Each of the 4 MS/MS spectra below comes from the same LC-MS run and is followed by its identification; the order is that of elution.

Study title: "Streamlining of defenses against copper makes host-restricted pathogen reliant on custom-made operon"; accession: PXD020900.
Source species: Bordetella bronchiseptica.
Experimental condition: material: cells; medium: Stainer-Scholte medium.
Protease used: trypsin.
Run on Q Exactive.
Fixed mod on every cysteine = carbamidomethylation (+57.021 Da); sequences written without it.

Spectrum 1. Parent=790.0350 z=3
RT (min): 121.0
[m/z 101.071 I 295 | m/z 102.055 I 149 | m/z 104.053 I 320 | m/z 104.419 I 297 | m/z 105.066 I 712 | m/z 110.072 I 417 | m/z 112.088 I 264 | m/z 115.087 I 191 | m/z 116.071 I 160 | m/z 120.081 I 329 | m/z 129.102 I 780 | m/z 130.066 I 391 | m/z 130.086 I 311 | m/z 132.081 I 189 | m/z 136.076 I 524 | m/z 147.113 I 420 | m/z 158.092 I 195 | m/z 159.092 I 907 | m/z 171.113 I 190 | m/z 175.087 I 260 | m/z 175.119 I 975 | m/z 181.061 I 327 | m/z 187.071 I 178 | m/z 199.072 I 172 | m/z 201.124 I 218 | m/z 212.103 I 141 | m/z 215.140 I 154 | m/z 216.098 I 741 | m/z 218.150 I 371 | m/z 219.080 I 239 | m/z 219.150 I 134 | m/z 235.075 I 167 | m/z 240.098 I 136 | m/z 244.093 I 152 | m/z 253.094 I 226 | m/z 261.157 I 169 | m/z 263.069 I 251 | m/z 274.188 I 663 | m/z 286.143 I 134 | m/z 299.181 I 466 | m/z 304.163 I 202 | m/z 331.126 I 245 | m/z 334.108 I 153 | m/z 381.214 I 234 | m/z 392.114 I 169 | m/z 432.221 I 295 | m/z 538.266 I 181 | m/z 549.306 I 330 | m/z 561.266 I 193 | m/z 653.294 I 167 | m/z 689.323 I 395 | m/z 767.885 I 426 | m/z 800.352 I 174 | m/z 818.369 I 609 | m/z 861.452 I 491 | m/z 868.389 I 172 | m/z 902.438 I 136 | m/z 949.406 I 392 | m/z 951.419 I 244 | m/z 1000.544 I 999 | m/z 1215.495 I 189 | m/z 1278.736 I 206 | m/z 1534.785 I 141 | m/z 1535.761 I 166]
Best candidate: SQDGLM(ox)ADPNSERPGFTPAYAK
Confidence in the match: 0.90
Matched intensity: 31%; Protein: Ubiquinol-cytochrome c reductase iron-sulfur subunit (petA, A0ABR4RLA9); Organism: Bordetella bronchiseptica
Fragment ions:
[m/z 101.071 I 295 = Imm-Q | m/z 102.055 I 149 = Imm-E | m/z 104.053 I 320 = Imm-M | m/z 104.419 I 297 = ? | m/z 105.066 I 712 = ? | m/z 110.072 I 417 = ? | m/z 112.088 I 264 = Imm-R-NH3 | m/z 115.087 I 191 = ? | m/z 116.071 I 160 = ? | m/z 120.081 I 329 = Imm-F | m/z 129.102 I 780 = y1-H2O | m/z 130.066 I 391 = ? | m/z 130.086 I 311 = y1-NH3 | m/z 132.081 I 189 = ? | m/z 136.076 I 524 = Imm-Y | m/z 147.113 I 420 = y1 | m/z 158.092 I 195 = ? | m/z 159.092 I 907 = ? | m/z 171.113 I 190 = ? | m/z 175.087 I 260 = ? | m/z 175.119 I 975 = ? | m/z 181.061 I 327 = ? | m/z 187.071 I 178 = ? | m/z 199.072 I 172 = b2-NH3 | m/z 201.124 I 218 = y2-NH3 | m/z 212.103 I 141 = ? | m/z 215.140 I 154 = ? | m/z 216.098 I 741 = b2 | m/z 218.150 I 371 = y2 | m/z 219.080 I 239 = ? | m/z 219.150 I 134 = ? | m/z 235.075 I 167 = ? | m/z 240.098 I 136 = ? | m/z 244.093 I 152 = ? | m/z 253.094 I 226 = ? | m/z 261.157 I 169 = ? | m/z 263.069 I 251 = ? | m/z 274.188 I 663 = ? | m/z 286.143 I 134 = ? | m/z 299.181 I 466 = ? | m/z 304.163 I 202 = ? | m/z 331.126 I 245 = b3 | m/z 334.108 I 153 = M(ox)AD internal | m/z 381.214 I 234 = y3 | m/z 392.114 I 169 = ? | m/z 432.221 I 295 = ? | m/z 538.266 I 181 = ? | m/z 549.306 I 330 = y5 | m/z 561.266 I 193 = ? | m/z 653.294 I 167 = ? | m/z 689.323 I 395 = ? | m/z 767.885 I 426 = y14(2+) | m/z 800.352 I 174 = ? | m/z 818.369 I 609 = ? | m/z 861.452 I 491 = ? | m/z 868.389 I 172 = ? | m/z 902.438 I 136 = ? | m/z 949.406 I 392 = ? | m/z 951.419 I 244 = ? | m/z 1000.544 I 999 = ? | m/z 1215.495 I 189 = ? | m/z 1278.736 I 206 = ? | m/z 1534.785 I 141 = ? | m/z 1535.761 I 166 = ?]

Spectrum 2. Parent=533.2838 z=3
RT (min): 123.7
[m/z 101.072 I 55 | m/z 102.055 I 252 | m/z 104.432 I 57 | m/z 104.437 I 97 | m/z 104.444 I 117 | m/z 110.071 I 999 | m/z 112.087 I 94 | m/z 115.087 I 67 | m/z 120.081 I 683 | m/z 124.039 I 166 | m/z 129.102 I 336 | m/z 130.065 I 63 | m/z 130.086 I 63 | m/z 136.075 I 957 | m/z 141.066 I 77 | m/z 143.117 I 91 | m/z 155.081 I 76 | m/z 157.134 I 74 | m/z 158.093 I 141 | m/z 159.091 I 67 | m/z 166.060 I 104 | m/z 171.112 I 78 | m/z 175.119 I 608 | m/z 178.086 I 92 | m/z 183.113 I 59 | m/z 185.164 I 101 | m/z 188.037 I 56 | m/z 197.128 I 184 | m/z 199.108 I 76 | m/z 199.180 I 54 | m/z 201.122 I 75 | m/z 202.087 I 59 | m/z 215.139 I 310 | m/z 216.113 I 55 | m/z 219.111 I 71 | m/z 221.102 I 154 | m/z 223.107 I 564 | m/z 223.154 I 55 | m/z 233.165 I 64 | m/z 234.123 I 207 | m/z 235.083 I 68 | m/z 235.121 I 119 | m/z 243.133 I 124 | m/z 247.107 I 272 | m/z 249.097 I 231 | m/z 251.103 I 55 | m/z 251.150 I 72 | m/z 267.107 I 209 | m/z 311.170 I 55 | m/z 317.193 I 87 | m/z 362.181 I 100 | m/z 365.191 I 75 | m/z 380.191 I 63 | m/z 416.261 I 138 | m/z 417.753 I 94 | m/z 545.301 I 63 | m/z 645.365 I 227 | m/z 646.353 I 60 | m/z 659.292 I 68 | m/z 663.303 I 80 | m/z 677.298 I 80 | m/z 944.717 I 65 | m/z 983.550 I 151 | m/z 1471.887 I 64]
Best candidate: SYLNHPVEIEVAAR
Confidence in the match: 0.90
Matched intensity: 41%; Protein: DEAD/DEAH box helicase (L490_3800, A0ABR4RAI9); Organism: Bordetella bronchiseptica
Fragment ions:
[m/z 101.072 I 55 = ? | m/z 102.055 I 252 = Imm-E | m/z 104.432 I 57 = ? | m/z 104.437 I 97 = ? | m/z 104.444 I 117 = ? | m/z 110.071 I 999 = Imm-H | m/z 112.087 I 94 = Imm-R-NH3 | m/z 115.087 I 67 = ? | m/z 120.081 I 683 = ? | m/z 124.039 I 166 = ? | m/z 129.102 I 336 = ? | m/z 130.065 I 63 = ? | m/z 130.086 I 63 = ? | m/z 136.075 I 957 = Imm-Y | m/z 141.066 I 77 = ? | m/z 143.117 I 91 = ? | m/z 155.081 I 76 = ? | m/z 157.134 I 74 = ? | m/z 158.093 I 141 = y1-NH3 | m/z 159.091 I 67 = ? | m/z 166.060 I 104 = ? | m/z 171.112 I 78 = ? | m/z 175.119 I 608 = y1 | m/z 178.086 I 92 = ? | m/z 183.113 I 59 = ? | m/z 185.164 I 101 = ? | m/z 188.037 I 56 = ? | m/z 197.128 I 184 = ? | m/z 199.108 I 76 = ? | m/z 199.180 I 54 = ? | m/z 201.122 I 75 = ? | m/z 202.087 I 59 = ? | m/z 215.139 I 310 = ? | m/z 216.113 I 55 = ? | m/z 219.111 I 71 = ? | m/z 221.102 I 154 = ? | m/z 223.107 I 564 = a2 | m/z 223.154 I 55 = ? | m/z 233.165 I 64 = ? | m/z 234.123 I 207 = ? | m/z 235.083 I 68 = ? | m/z 235.121 I 119 = ? | m/z 243.133 I 124 = ? | m/z 247.107 I 272 = ? | m/z 249.097 I 231 = ? | m/z 251.103 I 55 = b2 | m/z 251.150 I 72 = ? | m/z 267.107 I 209 = ? | m/z 311.170 I 55 = ? | m/z 317.193 I 87 = y3 | m/z 362.181 I 100 = ? | m/z 365.191 I 75 = LNH internal | m/z 380.191 I 63 = ? | m/z 416.261 I 138 = y4 | m/z 417.753 I 94 = ? | m/z 545.301 I 63 = y5 | m/z 645.365 I 227 = ? | m/z 646.353 I 60 = ? | m/z 659.292 I 68 = ? | m/z 663.303 I 80 = ? | m/z 677.298 I 80 = ? | m/z 944.717 I 65 = ? | m/z 983.550 I 151 = y9 | m/z 1471.887 I 64 = ?]

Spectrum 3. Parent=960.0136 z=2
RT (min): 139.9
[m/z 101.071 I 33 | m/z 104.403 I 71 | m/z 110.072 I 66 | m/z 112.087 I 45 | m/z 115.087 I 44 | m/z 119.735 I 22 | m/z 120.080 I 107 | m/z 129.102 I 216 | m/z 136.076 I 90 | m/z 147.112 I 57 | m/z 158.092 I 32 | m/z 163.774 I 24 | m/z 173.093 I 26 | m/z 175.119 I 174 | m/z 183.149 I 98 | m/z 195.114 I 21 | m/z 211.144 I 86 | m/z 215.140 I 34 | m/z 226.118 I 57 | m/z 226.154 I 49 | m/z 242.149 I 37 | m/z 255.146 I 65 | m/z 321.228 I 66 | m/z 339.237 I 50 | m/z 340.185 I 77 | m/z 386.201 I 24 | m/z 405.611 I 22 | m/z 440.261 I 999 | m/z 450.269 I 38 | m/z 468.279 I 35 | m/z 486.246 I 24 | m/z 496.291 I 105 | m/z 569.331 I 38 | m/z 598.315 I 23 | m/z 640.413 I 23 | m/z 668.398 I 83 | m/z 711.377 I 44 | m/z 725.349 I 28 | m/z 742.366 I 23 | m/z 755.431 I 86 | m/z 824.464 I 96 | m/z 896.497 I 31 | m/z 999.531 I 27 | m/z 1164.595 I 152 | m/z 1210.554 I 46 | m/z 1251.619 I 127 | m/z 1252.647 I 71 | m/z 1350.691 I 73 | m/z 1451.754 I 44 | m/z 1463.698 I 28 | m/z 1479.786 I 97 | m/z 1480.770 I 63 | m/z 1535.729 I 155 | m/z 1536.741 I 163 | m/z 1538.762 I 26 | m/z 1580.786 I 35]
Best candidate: KPLETVSPQDLGVDPAPR
Confidence in the match: 0.99
Matched intensity: 62%
Fragment ions:
[m/z 101.071 I 33 = Imm-Q | m/z 104.403 I 71 = ? | m/z 110.072 I 66 = ? | m/z 112.087 I 45 = Imm-R-NH3 | m/z 115.087 I 44 = ? | m/z 119.735 I 22 = ? | m/z 120.080 I 107 = ? | m/z 129.102 I 216 = ? | m/z 136.076 I 90 = ? | m/z 147.112 I 57 = ? | m/z 158.092 I 32 = y1-NH3 | m/z 163.774 I 24 = ? | m/z 173.093 I 26 = ? | m/z 175.119 I 174 = y1 | m/z 183.149 I 98 = PL-CO internal | m/z 195.114 I 21 = ? | m/z 211.144 I 86 = PL internal | m/z 215.140 I 34 = ? | m/z 226.118 I 57 = PQ internal | m/z 226.154 I 49 = b2 | m/z 242.149 I 37 = ? | m/z 255.146 I 65 = y2-NH3 | m/z 321.228 I 66 = b3-H2O | m/z 339.237 I 50 = b3 | m/z 340.185 I 77 = PLE internal | m/z 386.201 I 24 = ? | m/z 405.611 I 22 = ? | m/z 440.261 I 999 = y4 | m/z 450.269 I 38 = b4-H2O | m/z 468.279 I 35 = b4 | m/z 486.246 I 24 = ? | m/z 496.291 I 105 = ? | m/z 569.331 I 38 = b5 | m/z 598.315 I 23 = ? | m/z 640.413 I 23 = ? | m/z 668.398 I 83 = b6 | m/z 711.377 I 44 = y7 | m/z 725.349 I 28 = ? | m/z 742.366 I 23 = ? | m/z 755.431 I 86 = b7 | m/z 824.464 I 96 = y8 | m/z 896.497 I 31 = ? | m/z 999.531 I 27 = ? | m/z 1164.595 I 152 = y11 | m/z 1210.554 I 46 = ? | m/z 1251.619 I 127 = y12 | m/z 1252.647 I 71 = ? | m/z 1350.691 I 73 = y13 | m/z 1451.754 I 44 = y14 | m/z 1463.698 I 28 = ? | m/z 1479.786 I 97 = b14 | m/z 1480.770 I 63 = ? | m/z 1535.729 I 155 = ? | m/z 1536.741 I 163 = ? | m/z 1538.762 I 26 = ? | m/z 1580.786 I 35 = y15]

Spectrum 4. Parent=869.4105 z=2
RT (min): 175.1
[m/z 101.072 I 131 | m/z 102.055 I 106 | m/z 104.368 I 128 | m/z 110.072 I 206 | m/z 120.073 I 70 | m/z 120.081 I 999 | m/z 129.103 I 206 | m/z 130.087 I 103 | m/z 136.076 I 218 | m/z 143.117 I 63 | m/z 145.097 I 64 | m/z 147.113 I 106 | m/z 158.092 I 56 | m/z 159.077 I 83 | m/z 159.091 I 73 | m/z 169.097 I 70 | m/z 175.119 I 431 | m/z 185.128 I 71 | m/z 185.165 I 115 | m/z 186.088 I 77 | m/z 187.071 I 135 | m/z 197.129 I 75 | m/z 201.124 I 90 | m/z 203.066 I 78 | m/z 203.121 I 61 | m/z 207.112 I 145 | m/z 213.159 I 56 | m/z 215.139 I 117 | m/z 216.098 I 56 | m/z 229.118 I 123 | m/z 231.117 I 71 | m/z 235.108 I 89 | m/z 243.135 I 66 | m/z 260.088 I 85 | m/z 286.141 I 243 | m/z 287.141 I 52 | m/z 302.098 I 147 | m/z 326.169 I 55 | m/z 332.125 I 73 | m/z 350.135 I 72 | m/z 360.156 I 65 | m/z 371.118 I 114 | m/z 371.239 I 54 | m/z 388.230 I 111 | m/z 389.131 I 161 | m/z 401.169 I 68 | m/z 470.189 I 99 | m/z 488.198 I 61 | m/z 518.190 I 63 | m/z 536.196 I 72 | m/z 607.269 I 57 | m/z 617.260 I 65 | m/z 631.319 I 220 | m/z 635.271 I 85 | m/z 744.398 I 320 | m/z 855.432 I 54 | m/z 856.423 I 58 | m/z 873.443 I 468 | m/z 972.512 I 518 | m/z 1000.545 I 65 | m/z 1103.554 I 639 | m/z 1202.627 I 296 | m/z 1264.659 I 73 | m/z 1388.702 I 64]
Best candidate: FSDGEVMVEINENVR
Confidence in the match: 0.99
Matched intensity: 72%; Protein: Ribose-phosphate pyrophosphokinase (prs, Q7WNY4); Organism: Bordetella bronchiseptica
Fragment ions:
[m/z 101.072 I 131 = ? | m/z 102.055 I 106 = Imm-E | m/z 104.368 I 128 = ? | m/z 110.072 I 206 = ? | m/z 120.073 I 70 = ? | m/z 120.081 I 999 = Imm-F | m/z 129.103 I 206 = ? | m/z 130.087 I 103 = ? | m/z 136.076 I 218 = ? | m/z 143.117 I 63 = ? | m/z 145.097 I 64 = ? | m/z 147.113 I 106 = ? | m/z 158.092 I 56 = y1-NH3 | m/z 159.077 I 83 = GE-CO internal | m/z 159.091 I 73 = ? | m/z 169.097 I 70 = ? | m/z 175.119 I 431 = y1 | m/z 185.128 I 71 = ? | m/z 185.165 I 115 = ? | m/z 186.088 I 77 = ? | m/z 187.071 I 135 = GE internal | m/z 197.129 I 75 = ? | m/z 201.124 I 90 = EV-CO internal | m/z 203.066 I 78 = SD internal | m/z 203.121 I 61 = VM-CO internal | m/z 207.112 I 145 = a2 | m/z 213.159 I 56 = ? | m/z 215.139 I 117 = EI-CO internal | m/z 216.098 I 56 = ? | m/z 229.118 I 123 = EV internal | m/z 231.117 I 71 = VM internal | m/z 235.108 I 89 = b2 | m/z 243.135 I 66 = EI internal | m/z 260.088 I 85 = SDG internal | m/z 286.141 I 243 = GEV internal | m/z 287.141 I 52 = ? | m/z 302.098 I 147 = DGE internal | m/z 326.169 I 55 = ? | m/z 332.125 I 73 = b3-H2O | m/z 350.135 I 72 = b3 | m/z 360.156 I 65 = EVM internal | m/z 371.118 I 114 = ? | m/z 371.239 I 54 = ? | m/z 388.230 I 111 = y3 | m/z 389.131 I 161 = SDGE internal | m/z 401.169 I 68 = DGEV internal | m/z 470.189 I 99 = ? | m/z 488.198 I 61 = ? | m/z 518.190 I 63 = b5-H2O | m/z 536.196 I 72 = b5 | m/z 607.269 I 57 = ? | m/z 617.260 I 65 = b6-H2O | m/z 631.319 I 220 = y5 | m/z 635.271 I 85 = b6 | m/z 744.398 I 320 = y6 | m/z 855.432 I 54 = y7-H2O | m/z 856.423 I 58 = y7-NH3 | m/z 873.443 I 468 = y7 | m/z 972.512 I 518 = y8 | m/z 1000.545 I 65 = ? | m/z 1103.554 I 639 = y9 | m/z 1202.627 I 296 = y10 | m/z 1264.659 I 73 = ? | m/z 1388.702 I 64 = y12]